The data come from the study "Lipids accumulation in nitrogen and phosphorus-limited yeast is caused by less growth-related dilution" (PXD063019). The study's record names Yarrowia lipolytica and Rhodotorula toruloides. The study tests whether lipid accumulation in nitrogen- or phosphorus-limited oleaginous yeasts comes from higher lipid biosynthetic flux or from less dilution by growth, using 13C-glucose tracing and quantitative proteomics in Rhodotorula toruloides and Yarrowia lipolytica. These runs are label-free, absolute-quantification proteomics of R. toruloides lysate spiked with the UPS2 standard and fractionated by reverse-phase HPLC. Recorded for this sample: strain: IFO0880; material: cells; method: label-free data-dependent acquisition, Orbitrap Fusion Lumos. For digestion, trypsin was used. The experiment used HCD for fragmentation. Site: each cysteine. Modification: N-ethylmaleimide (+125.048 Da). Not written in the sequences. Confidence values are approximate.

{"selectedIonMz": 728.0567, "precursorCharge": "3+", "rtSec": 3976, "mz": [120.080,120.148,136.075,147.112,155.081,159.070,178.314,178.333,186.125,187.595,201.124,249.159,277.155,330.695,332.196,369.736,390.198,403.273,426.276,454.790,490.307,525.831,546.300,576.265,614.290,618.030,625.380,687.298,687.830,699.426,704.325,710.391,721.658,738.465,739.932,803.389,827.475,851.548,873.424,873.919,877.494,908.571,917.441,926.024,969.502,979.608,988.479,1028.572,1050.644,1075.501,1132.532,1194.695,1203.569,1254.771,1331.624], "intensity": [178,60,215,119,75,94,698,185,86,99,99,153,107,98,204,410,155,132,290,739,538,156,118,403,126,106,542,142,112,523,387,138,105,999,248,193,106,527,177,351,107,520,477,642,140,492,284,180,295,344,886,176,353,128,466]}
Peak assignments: {"y1 +K": 147.11, "y3 +DQ": 390.20, "y5 +GE": 576.27, "y6 +Q": 704.33, "y7 +V": 803.39, "y8 +N": 917.44, "y9 +A": 988.48, "y10 +S": 1075.50, "y11 +G": 1132.53, "y12 +A": 1203.57, "y14 +GA": 1331.62, "b6": 625.38, "b7 +L": 738.47, "b7++": 369.74, "b8 +I": 851.55, "b8++": 426.28, "b9 +G": 908.57, "b9++": 454.79, "b10 +A": 979.61, "b10++": 490.31, "b11 +A": 1050.64, "b11++": 525.83, "b13 +GS": 1194.70, "b16++ +ANV": 739.93, "y6-NH3": 687.30, "y20-NH3++": 969.50}
Match: RAGLLNLIGAAGSANVQGEDQK (confidence 99%)
PTMs: none
Calculated mass: 2181.1502 Da
Error: -0.9 ppm
Matched intensity: 66%
Order not fixed by the main ion series: R1-N6, G18-E19, D20-Q21